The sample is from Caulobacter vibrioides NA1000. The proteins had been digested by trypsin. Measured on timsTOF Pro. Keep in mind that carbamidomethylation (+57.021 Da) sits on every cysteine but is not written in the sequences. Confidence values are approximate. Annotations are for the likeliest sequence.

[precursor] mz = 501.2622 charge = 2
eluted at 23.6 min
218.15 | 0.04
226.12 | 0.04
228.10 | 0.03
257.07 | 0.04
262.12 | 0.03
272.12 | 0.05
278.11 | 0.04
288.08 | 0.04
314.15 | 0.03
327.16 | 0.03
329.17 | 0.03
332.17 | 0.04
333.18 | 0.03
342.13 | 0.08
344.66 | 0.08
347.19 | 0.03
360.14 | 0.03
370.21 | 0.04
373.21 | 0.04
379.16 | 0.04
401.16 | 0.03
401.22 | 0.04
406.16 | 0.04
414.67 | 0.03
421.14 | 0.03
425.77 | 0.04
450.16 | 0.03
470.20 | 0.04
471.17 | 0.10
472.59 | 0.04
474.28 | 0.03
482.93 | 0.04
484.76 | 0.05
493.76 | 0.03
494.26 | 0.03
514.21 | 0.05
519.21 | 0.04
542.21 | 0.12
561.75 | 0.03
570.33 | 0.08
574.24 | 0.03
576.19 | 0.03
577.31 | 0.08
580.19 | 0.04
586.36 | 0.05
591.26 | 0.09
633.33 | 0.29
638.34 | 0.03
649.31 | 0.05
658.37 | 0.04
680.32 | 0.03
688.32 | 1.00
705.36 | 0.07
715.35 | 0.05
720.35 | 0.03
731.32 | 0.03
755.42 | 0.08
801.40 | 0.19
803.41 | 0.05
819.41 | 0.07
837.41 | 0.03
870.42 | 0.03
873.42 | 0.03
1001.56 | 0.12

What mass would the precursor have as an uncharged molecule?
It comes to 1000.510 Da, via (m/z − 1.00728) × 2.

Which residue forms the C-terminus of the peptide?
Lysine, written K.

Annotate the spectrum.
218.15 y2 +AK, 347.19 y3 +E, 591.26 y5 +ED, 688.32 y6 +P, 344.66 y6 2+, 801.40 y7 +I, 574.24 y5-NH3, 837.41 b8-H2O, 342.13 int(PED), 471.17 int(PEDE)

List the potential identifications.
SLIPEDEAK, probability 0.99